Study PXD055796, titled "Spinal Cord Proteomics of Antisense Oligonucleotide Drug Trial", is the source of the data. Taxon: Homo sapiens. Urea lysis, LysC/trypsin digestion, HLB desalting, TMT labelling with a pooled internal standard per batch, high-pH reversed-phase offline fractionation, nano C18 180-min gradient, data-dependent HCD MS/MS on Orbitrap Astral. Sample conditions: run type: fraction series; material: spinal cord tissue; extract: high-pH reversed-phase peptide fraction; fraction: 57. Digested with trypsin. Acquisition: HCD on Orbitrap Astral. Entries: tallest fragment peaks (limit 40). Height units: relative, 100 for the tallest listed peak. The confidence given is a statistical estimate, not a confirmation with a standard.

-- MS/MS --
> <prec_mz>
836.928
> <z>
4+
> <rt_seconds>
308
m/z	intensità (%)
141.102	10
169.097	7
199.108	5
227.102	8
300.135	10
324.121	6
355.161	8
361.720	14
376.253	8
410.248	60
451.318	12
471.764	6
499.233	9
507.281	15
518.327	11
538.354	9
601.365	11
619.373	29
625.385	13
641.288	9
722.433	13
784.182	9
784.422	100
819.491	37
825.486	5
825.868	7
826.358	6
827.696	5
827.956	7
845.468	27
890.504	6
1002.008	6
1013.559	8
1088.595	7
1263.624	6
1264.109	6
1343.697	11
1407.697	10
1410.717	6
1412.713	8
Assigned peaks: 141.102 [internal PA-CO], 169.097 [internal PA], 199.108 [internal TP], 227.102 [internal PE], 300.135 [internal PAM], 355.161 [internal APEG], 361.720 [y4²⁺], 376.253 [b1], 410.248 [y5²⁺], 451.318 [y1], 499.233 [internal PAMAQ], 518.327 [b3], 538.354 [y2], 601.365 [b4-H2O], 619.373 [b4], 625.385 [y3], 722.433 [y4], 819.491 [y5], 845.468 [b6], 1013.559 [b8], 1343.697 [b11]
Best hit: (+304.21)-AAATPEPAMAQPDSTAPEGATGQAPPSSK(+304.21)
Assignment confidence: 0.90
Modified residues: a TMTpro tag on the N-terminus and a TMTpro tag on K29 | Molecular formula: C130[13C]14H232N34[15N]4O50S | Share of listed intensity explained: 58% | Bonds covered: 11 of 28 | Protein: CaM kinase-like vesicle-associated protein (CAMKV, Q8NCB2) | Species: Homo sapiens | Neutral mass: 3343.683 Da